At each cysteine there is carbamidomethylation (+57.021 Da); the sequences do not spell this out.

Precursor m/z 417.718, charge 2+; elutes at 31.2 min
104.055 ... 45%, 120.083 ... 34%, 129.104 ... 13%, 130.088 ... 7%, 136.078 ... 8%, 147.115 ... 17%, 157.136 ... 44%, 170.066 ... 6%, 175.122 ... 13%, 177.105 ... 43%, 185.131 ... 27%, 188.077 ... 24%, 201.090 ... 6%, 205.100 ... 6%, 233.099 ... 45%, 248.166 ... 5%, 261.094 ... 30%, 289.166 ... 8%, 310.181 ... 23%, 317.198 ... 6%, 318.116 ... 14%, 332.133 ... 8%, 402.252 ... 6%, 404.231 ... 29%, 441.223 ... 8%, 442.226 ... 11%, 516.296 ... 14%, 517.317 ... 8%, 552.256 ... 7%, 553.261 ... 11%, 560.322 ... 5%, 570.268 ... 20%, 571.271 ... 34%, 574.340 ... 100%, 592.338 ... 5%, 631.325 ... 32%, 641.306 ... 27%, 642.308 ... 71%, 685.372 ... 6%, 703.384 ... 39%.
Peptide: MEGLSAAR (99%)
Modified residues: none
Intensity explained: 39%
Backbone bonds with an ion: 6 of 7
Precursor neutral mass: 833.421 Da
Interpreted peaks:
- 104.055: M immonium
- 175.122: y1
- 233.099: a2
- 261.094: b2
- 317.198: y3
- 318.116: b3
- 404.231: y4
- 517.317: y5
- 574.340: y6
- 685.372: y7-H2O
- 703.384: y7

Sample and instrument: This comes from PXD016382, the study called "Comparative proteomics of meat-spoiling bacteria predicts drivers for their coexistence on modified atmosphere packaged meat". Recorded for this sample: material: bacterial cells; medium: meat simulation medium; time: exponential growth phase. Digested with trypsin. Fragmentation by HCD; spectra measured on Q Exactive HF-X.